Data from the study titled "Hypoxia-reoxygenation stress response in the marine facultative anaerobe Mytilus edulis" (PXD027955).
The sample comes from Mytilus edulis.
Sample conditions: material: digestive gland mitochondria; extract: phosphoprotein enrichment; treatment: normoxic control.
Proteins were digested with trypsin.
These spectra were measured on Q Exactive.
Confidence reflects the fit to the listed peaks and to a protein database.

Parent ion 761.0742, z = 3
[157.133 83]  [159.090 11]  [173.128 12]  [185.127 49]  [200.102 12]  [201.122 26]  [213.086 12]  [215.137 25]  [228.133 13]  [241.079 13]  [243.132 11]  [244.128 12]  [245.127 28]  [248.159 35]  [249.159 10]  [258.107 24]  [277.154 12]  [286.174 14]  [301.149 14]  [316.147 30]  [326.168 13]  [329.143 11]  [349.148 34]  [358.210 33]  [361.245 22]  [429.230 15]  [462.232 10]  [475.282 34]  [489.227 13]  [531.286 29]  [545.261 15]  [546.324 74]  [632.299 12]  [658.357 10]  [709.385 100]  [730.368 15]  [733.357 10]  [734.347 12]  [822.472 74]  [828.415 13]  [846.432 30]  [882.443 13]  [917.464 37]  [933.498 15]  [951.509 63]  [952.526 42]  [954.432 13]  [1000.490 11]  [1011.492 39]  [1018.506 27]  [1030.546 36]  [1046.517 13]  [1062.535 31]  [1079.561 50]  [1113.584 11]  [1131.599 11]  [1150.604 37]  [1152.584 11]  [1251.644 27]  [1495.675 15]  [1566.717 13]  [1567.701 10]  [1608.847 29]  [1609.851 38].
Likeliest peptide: ALTSGDKPFITAQELYANLTK
Reliability: 0.99
PTMs: none
Formula: C103H165N25O33
Calculated monoisotopic mass: 2280.2002 Da
Precursor mass error: +0.3 ppm
Cleavages seen: 15 of 20
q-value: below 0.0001
Protein match: SPTA (MEDL_68699, A0A8S3VPR9)
Species: Mytilus edulis
Order not fixed by the main ion series: A1-L2, S4-D6, P8-F9, T20-K21
Assignments: 709.385 (y6) | 157.133 (a2) | 822.472 (y7) | 546.324 (y5) | 951.509 (y8) | 1079.561 (y9) | 185.127 (b2) | 1609.851 (y14 isotope) | 1150.604 (y10) | 917.464 (b9) | 1030.546 (b10) | 248.159 (y2) | 475.282 (y4) | 349.148 (int(YAN)) | 358.210 (int(PFI)) | 1062.535 (y9-NH3) | 1608.847 (y14) | 531.286 (y9-H2O++) | 245.127 (int(PF)) | 1251.644 (y11) | 215.137 (int(LT)) | 258.107 (int(QE)) | 361.245 (y3) | 545.261 (b6) | 730.368 (b14++) | 933.498 (y8-H2O) | 301.149 (int(GDK)) | 286.174 (b3) | 228.133 (int(NL)) | 200.102 (int(AQ)) | 277.154 (int(LY)) | 244.128 (int(DK)) | 1131.599 (b11) | 329.143 (int(AQE)) | 243.132 (int(EL)) | 1113.584 (b11-H2O) | 462.232 (int(LYAN)) | 249.159 (int(LY-CO))